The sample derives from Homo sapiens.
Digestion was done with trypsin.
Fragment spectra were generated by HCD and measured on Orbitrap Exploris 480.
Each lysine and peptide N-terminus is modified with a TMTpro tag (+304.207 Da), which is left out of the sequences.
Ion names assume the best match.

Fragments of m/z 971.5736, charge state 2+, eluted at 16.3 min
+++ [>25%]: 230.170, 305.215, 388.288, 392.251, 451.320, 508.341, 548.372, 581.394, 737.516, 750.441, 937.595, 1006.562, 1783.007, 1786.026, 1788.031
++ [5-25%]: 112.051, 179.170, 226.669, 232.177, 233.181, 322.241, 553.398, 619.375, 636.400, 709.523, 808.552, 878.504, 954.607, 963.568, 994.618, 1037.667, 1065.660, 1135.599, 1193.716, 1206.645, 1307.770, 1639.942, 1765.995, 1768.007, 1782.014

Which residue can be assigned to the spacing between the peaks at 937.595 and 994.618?
Delta = 57.023; match: glycine (G) (residue mass 57.021).

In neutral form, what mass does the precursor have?
The neutral mass is 1941.133 Da, from (m/z − 1.00728) × 2.

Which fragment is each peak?
737.516 b1, 508.341 y2, 305.215 cleaved tag, 451.320 y1, 750.441 y4, 937.595 b3, 709.523 a1, 808.552 b2, 619.375 y3-NH3, 636.400 y3, 994.618 b4

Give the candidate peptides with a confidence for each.
KAEGTPNQGK - confident, 99%

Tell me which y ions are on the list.
y1, y2, y3 and y4.

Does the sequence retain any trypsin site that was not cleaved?
The sequence shows 1: after K1.

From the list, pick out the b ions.
b1, b2, b3 and b4.